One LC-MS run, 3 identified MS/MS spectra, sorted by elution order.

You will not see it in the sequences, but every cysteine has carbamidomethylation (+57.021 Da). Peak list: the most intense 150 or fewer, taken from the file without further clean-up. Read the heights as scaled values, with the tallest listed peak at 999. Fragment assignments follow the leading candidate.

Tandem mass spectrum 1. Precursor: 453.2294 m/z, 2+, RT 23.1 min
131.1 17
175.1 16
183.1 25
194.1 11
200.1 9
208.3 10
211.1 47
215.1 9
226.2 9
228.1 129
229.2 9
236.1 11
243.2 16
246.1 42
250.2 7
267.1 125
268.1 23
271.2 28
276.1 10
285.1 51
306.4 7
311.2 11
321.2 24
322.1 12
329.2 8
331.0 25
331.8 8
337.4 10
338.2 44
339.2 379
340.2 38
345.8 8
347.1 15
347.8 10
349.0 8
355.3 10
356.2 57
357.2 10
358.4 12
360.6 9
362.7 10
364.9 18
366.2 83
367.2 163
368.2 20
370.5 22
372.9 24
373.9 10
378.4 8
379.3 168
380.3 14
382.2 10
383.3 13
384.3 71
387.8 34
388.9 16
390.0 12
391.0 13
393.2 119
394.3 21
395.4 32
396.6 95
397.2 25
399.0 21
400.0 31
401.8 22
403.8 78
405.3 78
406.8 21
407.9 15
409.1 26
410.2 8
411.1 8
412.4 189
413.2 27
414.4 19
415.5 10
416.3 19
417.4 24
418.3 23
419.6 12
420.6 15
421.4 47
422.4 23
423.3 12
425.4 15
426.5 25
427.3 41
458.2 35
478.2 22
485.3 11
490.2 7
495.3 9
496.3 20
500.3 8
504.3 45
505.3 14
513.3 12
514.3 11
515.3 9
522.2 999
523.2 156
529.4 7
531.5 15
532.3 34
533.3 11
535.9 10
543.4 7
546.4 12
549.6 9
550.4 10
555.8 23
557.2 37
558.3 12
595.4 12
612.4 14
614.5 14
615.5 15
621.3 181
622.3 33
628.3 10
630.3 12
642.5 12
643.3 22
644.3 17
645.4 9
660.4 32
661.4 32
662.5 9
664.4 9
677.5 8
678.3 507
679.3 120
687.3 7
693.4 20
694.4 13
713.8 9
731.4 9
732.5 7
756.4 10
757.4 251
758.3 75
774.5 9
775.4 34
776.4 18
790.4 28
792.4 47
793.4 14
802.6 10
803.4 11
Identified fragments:
| m/z | ion |
|---|---|
| 522.2 | y4 |
| 678.3 | y6 |
| 621.3 | y5 |
| 367.2 | b4-NH3 |
| 523.2 | y4 iso1 |
| 228.1 | b2 |
| 267.1 | b3-H2O |
| 679.3 | y6 iso1 |
| 393.2 | y3 |
| 396.6 | y7(2+) |
| 366.2 | b4-H2O |
| 384.3 | b4 |
| 356.2 | a4 |
| 285.1 | b3 |
| 211.1 | b2-NH3 |
| 792.4 | y7 |
| 504.3 | y4-H2O |
| 246.1 | y2 |
| 622.3 | y5 iso1 |
| 643.3 | b6-NH3 |
| 394.3 | y3 iso1 |
| 368.2 | b4-NH3 iso1 |
| 505.3 | y4-H2O iso1 |
| 793.4 | y7 iso1 |
Likeliest peptide: LNGVEM(ox)AR, probability 99%
Share of listed intensity explained: 50% | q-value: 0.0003 | Protein's organism: Mesomycoplasma hyopneumoniae

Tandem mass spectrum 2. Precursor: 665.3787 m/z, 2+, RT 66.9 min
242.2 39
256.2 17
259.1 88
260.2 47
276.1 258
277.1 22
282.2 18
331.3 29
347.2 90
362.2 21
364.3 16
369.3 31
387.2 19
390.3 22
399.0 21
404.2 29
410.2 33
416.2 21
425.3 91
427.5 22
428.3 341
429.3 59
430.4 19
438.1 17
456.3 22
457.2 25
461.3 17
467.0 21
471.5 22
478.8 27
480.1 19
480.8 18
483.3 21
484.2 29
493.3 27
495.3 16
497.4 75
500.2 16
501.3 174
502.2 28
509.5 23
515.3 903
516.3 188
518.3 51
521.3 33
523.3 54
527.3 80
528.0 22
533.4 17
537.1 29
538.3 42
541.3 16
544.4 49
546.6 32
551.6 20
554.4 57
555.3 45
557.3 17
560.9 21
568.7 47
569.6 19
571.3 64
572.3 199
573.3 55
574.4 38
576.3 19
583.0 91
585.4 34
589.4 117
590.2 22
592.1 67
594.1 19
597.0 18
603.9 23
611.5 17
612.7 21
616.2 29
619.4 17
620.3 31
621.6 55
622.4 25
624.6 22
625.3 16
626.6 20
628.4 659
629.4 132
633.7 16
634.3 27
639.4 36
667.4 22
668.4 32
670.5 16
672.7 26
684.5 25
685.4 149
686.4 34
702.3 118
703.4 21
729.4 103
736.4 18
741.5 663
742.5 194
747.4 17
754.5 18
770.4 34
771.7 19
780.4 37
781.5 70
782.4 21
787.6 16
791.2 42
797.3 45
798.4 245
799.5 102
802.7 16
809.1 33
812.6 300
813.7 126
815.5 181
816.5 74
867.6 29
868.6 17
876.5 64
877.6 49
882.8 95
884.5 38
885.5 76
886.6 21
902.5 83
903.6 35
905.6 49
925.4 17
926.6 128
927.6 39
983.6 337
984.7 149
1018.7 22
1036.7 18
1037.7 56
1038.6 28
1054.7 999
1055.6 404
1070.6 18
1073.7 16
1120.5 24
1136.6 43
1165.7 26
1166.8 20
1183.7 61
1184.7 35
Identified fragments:
| m/z | ion |
|---|---|
| 1054.7 | y11 |
| 515.3 | y5 |
| 741.5 | y7 |
| 628.4 | y6 |
| 1055.6 | y11 iso1 |
| 428.3 | y4 |
| 983.6 | y10 |
| 812.6 | y8 |
| 276.1 | b2 |
| 798.4 | b8-NH3 |
| 572.3 | b6-NH3 |
| 742.5 | y7 iso1 |
| 516.3 | y5 iso1 |
| 815.5 | b8 |
| 501.3 | b5-NH3 |
| 984.7 | y10 iso1 |
| 685.4 | b7-NH3 |
| 629.4 | y6 iso1 |
| 926.6 | y9 |
| 813.7 | y8 iso1 |
| 702.3 | b7 |
| 589.4 | b6 |
| 799.5 | b8-NH3 iso1 |
| 583.0 | y12-H2O(2+) |
| 347.2 | b3 |
| 259.1 | b2-NH3 |
| 902.5 | b9 |
| 885.5 | b9-NH3 |
| 497.4 | y5-H2O |
| 816.5 | b8 iso1 |
| 571.3 | b6-H2O |
| 1183.7 | b12 |
| 429.3 | y4 iso1 |
| 573.3 | b6-NH3 iso1 |
| 518.3 | b5 |
| 260.2 | y2 |
| 927.6 | y9 iso1 |
| 884.5 | b9-H2O |
| 903.6 | b9 iso1 |
| 1184.7 | b12 iso1 |
| 686.4 | b7-NH3 iso1 |
| 331.3 | y3 |
| 404.2 | b4 |
| 502.2 | b5-NH3 iso1 |
| 590.2 | b6 iso1 |
| 886.6 | b9-NH3 iso1 |
| 703.4 | b7 iso1 |
Likeliest peptide: FQAGNALISPAIK, probability 99%
Share of listed intensity explained: 73% | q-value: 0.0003 | Protein's organism: Mesomycoplasma hyopneumoniae

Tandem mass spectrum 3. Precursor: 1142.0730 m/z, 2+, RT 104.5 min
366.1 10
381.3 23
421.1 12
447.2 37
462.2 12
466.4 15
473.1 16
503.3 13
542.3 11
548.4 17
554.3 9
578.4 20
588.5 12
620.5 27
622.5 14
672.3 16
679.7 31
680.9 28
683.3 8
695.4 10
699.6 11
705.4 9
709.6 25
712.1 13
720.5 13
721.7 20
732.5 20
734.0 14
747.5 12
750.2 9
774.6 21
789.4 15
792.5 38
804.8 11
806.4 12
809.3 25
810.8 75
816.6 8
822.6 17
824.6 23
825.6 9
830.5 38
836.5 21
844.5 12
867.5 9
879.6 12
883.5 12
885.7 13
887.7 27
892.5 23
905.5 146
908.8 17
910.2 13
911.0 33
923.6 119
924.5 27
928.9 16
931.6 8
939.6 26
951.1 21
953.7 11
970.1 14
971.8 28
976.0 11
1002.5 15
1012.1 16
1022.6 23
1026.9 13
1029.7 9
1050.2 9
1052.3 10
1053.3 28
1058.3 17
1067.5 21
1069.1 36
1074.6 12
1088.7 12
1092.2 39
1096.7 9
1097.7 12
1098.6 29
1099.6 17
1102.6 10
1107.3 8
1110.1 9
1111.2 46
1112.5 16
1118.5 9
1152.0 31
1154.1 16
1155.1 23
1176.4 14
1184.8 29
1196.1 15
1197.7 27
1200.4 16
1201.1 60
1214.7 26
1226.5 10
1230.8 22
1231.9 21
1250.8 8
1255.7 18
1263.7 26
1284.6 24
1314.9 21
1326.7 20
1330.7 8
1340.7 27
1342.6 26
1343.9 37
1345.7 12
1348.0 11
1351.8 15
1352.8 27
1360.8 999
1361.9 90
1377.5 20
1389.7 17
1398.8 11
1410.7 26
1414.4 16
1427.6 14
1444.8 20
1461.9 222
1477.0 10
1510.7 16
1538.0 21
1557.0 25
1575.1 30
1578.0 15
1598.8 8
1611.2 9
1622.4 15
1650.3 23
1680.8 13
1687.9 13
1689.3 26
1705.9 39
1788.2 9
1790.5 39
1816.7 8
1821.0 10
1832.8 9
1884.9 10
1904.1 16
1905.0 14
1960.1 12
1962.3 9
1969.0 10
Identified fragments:
| m/z | ion |
|---|---|
| 1360.8 | y12 |
| 1461.9 | y13 |
| 905.5 | b8-H2O |
| 923.6 | b8 |
| 1361.9 | y12 iso1 |
| 1705.9 | y15 |
| 447.2 | b4-H2O |
| 1343.9 | y12-NH3 |
| 1098.6 | y19(2+) |
| 680.9 | y12(2+) |
| 924.5 | b8 iso1 |
| 1263.7 | y11 |
| 939.6 | y8 |
| 709.6 | b6 |
| 1557.0 | y14-H2O |
| 381.3 | y3 |
| 1230.8 | b11 |
| 1231.9 | b11 iso1 |
| 1326.7 | b12-H2O |
Likeliest peptide: SDYVIMLTPPINGMEQLYAK, probability 99%
Share of listed intensity explained: 46% | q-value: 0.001 | Protein's organism: Mesomycoplasma hyopneumoniae

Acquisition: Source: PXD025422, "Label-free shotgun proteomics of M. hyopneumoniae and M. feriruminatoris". Species listed for the study: Mesomycoplasma hyopneumoniae 232 and Mycoplasma feriruminatoris. Whole-proteome label-free shotgun comparison of a slow-growing mycoplasma (M. hyopneumoniae) and a fast-growing one (M. feriruminatoris) to study proteome features linked to growth rate. Cells of each species were grown in their own medium, lysed with urea or SDS buffer, with two biological replicates per condition and species. Conditions of this sample: strain: 232; material: cells; medium: Hayflick medium without glucose with 0.5% sodium pyruvate; time: 48 h growth. The protein sample was treated with trypsin for digestion. Recorded with CID fragmentation (instrument: LTQ Orbitrap Velos). Fragments were measured at unit resolution, so match them within 0.5 m/z.